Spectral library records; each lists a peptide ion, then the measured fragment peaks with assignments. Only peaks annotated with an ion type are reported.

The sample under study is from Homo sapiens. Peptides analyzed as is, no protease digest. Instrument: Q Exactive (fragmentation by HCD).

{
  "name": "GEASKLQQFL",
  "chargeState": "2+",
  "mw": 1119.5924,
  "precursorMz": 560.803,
  "peak_mz": [84.045, 84.081, 86.097, 101.071, 102.056, 120.081, 132.102, 159.077, 187.071, 201.087, 279.170, 586.325, 714.379, 825.410, 842.436, 863.503, 934.538],
  "I": [0.110, 0.084, 1.000, 0.146, 0.103, 0.683, 0.285, 0.262, 0.346, 0.095, 0.176, 0.050, 0.078, 0.064, 0.177, 0.055, 0.094],
  "label": ["Imm-E-H2O", "Imm-K-NH3", "Imm-L/I", "Imm-Q", "Imm-E", "Imm-F", "y1+", "a2+", "b2+", "internal EA", "y2+", "b6+", "b7+", "b8-NH3+", "b8+", "y7+", "y8+"]
}
Reliability: very high, 99%

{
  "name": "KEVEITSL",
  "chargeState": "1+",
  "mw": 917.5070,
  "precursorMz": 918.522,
  "peak_mz": [84.081, 86.097, 229.119, 258.145, 357.213, 443.251, 468.248, 486.257, 581.329, 599.340, 672.394, 682.376, 700.388, 769.407, 787.420, 900.505],
  "I": [0.425, 0.216, 0.148, 0.227, 0.297, 0.153, 0.140, 0.455, 0.187, 1.000, 0.114, 0.165, 0.483, 0.138, 0.358, 0.328],
  "label": ["Imm-K-NH3", "Imm-L/I", "internal EV", "b2+", "b3+", "internal VEIT", "b4-H2O+", "b4+", "b5-H2O+", "b5+", "a6+", "b6-H2O+", "b6+", "b7-H2O+", "b7+", "precursor-H2O+"]
}
Reliability: high, 85%

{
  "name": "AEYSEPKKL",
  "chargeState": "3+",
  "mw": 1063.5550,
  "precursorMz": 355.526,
  "peak_mz": [84.045, 84.081, 86.097, 102.055, 132.102, 136.076, 173.092, 201.087, 217.082, 226.155, 243.175, 260.197, 351.214, 432.745, 485.346, 488.261, 701.418],
  "I": [0.221, 0.178, 1.000, 0.356, 0.211, 0.395, 0.361, 0.149, 0.058, 0.154, 0.052, 0.082, 0.053, 0.166, 0.179, 0.102, 0.118],
  "label": ["Imm-E-H2O", "Imm-K-NH3", "Imm-L/I", "Imm-E", "y1+", "Imm-Y", "a2+", "b2+", "internal SE", "internal PK", "y4++", "y2+", "y6++", "y7++", "y4+", "y8-H2O++", "y6+"]
}
Reliability: very high, 99%